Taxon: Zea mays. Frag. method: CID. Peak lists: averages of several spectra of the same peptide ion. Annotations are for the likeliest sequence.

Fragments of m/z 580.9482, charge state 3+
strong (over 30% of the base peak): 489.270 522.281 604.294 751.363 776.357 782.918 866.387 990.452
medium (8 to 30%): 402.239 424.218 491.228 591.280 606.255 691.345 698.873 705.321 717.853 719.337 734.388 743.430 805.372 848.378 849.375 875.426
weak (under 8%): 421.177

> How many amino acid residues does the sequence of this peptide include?
Length: 16 residues.

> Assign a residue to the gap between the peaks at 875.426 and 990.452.
The residue matching the gap of 115.026 is aspartate (D), residue mass 115.027.

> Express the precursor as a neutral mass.
It comes to 1739.823 Da, via (m/z − 1.00728) × 3.

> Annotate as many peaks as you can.
402.239  y3
421.177  internal PHAD
489.270  y4
491.228  b5
591.280  internal PHADIG
604.294  y5
606.255  b6
691.345  a7
719.337  b7
751.363  y6
776.357  b8
848.378  y7-H2O
849.375  y7-H2O isotope
866.387  y7
875.426  b9
990.452  b10

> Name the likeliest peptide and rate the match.
- ANPHADIGVDFDSINR: 99%

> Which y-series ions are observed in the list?
y3, y4, y5, y6 and y7.